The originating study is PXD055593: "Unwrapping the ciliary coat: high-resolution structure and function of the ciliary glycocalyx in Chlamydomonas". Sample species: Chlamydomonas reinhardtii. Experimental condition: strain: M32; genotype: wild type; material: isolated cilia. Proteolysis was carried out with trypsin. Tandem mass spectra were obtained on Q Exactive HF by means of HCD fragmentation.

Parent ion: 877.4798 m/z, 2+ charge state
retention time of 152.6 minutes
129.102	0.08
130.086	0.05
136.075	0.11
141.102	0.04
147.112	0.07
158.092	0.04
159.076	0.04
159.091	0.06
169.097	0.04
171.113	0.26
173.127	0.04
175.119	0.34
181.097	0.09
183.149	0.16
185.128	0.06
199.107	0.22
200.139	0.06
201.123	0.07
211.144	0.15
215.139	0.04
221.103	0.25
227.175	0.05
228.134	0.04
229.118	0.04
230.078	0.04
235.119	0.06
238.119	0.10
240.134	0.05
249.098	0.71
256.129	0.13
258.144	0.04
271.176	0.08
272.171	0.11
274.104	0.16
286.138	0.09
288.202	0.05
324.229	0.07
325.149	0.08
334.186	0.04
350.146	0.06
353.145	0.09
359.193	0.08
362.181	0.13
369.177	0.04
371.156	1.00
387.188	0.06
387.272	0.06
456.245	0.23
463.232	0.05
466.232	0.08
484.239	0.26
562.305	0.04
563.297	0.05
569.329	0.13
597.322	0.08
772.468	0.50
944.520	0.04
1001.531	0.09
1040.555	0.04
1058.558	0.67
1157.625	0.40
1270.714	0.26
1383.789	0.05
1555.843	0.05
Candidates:
#1 PTGDILVGGGDGSLQVLR | 99%
PTMs: none
Molecular formula: C75H128N22O26
Calculated monoisotopic mass: 1752.9370 Da
Error: +4.6 ppm
Intensity explained: 69%
Protein match: Cilia- and flagella-associated protein 52 (CHLRE_12g489750v5, A0A2K3D260)
Residues: 249-266
Species: Chlamydomonas reinhardtii
Precursor neutral mass: 1752.945 Da
Cleavage: one end was not made by the enzyme
Order not fixed by the main ion series: P1-T2, G10-D11, G12-Q15
Annotated peaks:
158.092: y1-17
159.076: internal-TG
171.113: a2
173.127: internal-SL-28
175.119: y1
181.097: b2-18
199.107: b2
201.123: internal-SL
227.175: internal-IL
228.134: a3
229.118: internal-DI
230.078: internal-GGD
238.119: b3-18
240.134: internal-GSL-18
256.129: b3
258.144: internal-GSL
271.176: y2-17
274.104: internal-TGD
286.138: internal-GDI
288.202: y2
353.145: b4-18
371.156: b4
387.188: internal-TGDI
387.272: y3
456.245: a5
466.232: b5-18
484.239: b5
569.329: a6
597.322: b6
772.468: y7
944.520: y9
1001.531: y10
1040.555: y11-18
1058.558: y11
1157.625: y12
1270.714: y13
1383.789: y14
1555.843: y16